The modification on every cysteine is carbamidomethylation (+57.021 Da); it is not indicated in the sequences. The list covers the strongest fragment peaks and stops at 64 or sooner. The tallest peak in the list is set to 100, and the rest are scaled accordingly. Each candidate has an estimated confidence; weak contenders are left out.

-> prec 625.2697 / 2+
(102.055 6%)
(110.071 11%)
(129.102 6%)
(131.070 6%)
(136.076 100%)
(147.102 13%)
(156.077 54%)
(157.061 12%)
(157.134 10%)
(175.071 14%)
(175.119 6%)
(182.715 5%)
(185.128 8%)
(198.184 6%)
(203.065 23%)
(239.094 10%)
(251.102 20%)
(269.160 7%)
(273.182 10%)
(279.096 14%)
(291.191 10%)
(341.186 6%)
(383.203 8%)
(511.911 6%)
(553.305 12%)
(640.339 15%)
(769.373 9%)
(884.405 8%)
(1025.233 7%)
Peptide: SDYDESGINLH (confidence 99%)
Precursor mass error: -0.8 ppm
Matched intensity: 71%
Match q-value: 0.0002
Specificity: one end was not made by the enzyme
Peak annotations: imm(Y) at 136.076, y1 at 156.077, b2 at 203.065, internal DY-CO at 251.102, y6 at 640.339, internal DY at 279.096, a2 at 175.071, y5 at 553.305, imm(H) at 110.071, y7 at 769.373, y8 at 884.405, y3 at 383.203, y2 at 269.160, imm(E) at 102.055

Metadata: Peptides were generated by digestion with trypsin. Tandem mass spectra were obtained on Q Exactive HF by means of HCD fragmentation.